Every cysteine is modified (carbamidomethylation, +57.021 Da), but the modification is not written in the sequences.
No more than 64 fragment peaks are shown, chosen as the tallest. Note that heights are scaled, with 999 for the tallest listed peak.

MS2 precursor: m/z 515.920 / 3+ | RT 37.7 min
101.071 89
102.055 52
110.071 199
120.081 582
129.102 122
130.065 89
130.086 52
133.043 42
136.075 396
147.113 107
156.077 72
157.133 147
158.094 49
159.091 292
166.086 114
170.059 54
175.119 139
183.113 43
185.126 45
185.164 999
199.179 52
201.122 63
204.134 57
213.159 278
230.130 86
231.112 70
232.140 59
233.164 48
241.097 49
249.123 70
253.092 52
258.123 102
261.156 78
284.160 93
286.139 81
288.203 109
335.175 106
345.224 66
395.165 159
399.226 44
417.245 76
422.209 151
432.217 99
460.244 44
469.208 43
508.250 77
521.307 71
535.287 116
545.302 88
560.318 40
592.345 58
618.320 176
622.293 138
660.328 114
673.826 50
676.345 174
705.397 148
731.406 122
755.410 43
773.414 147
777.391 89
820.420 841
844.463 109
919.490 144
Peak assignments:
  102.06 imm. E
  110.07 imm. H
  120.08 imm. F
  133.04 imm. C(cam)
  158.09 y1-NH3
  175.12 y1
  253.09 b2
  288.20 y2
  395.17 b4
  417.25 y3
  508.25 b5
  622.29 b6
  676.35 y5
  777.39 y6
Interpretation: HDAALNFTCVELR
Confidence: 0.99
Other contenders: none in contention
Elemental formula: C66H104N20O21S | Bonds covered: 9 of 12 | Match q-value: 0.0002 | Neutral mass: 1544.738 Da
Looks chimeric with: WALDIAEGR/2 at m/z 515.77, with y2 232.14, b2 258.12, y4 432.22, y5 545.30, y6 660.33, y7 773.41

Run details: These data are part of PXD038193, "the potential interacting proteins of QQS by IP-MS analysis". This sample is of Arabidopsis thaliana origin. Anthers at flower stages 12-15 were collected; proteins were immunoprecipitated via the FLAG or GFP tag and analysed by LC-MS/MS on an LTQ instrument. Sample conditions: material: anthers; time: flower stage 12-15; genotype: wild type; extract: anti-FLAG immunoprecipitation. Protease used: trypsin. Precursors were fragmented using HCD; instrument: LTQ.